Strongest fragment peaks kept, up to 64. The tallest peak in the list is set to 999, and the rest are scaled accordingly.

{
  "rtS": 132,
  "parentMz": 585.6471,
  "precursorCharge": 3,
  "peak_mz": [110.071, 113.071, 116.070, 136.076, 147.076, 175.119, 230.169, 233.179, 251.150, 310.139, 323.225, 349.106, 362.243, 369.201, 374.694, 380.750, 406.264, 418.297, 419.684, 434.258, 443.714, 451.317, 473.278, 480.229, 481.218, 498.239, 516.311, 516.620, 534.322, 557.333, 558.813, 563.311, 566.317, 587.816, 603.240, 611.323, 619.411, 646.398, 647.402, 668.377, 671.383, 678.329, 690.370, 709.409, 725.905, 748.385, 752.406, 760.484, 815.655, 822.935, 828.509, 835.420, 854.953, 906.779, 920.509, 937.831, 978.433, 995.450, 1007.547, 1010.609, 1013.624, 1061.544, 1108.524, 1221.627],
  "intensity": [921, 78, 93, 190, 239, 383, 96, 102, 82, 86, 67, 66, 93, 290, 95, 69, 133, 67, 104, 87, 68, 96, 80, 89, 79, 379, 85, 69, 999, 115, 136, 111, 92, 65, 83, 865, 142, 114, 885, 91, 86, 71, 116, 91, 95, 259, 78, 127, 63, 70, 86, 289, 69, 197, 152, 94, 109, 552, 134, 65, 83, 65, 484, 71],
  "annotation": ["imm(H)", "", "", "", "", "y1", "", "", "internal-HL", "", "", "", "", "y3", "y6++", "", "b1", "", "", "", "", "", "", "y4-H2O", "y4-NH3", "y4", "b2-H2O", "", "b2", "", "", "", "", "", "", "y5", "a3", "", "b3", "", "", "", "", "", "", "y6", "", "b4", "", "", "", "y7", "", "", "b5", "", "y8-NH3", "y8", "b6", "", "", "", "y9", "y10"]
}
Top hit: [TMTpro]-TQILC[Carbamidomethyl]SHLEGHR
ID confidence: 99%
Other possibilities: none in contention
Mods: a TMTpro tag on the N-terminus and carbamidomethylation on C5 | Calculated mass: 1753.9218 Da | Explained intensity: 66% | From protein: Wolframin (WFS1, O76024) | Location: 686-697 | Neutral mass: 1753.919 Da

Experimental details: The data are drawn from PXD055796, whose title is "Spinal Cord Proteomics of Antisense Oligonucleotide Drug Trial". Source organism: Homo sapiens. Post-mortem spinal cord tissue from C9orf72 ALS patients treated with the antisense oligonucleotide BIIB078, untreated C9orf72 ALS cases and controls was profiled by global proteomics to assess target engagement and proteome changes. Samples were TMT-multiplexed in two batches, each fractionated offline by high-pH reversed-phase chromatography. The sample: run type: fraction series; material: spinal cord tissue; extract: high-pH reversed-phase peptide fraction; fraction: 86. The protease here was trypsin. The fragmentation method was HCD, and the measurements were made on Orbitrap Astral.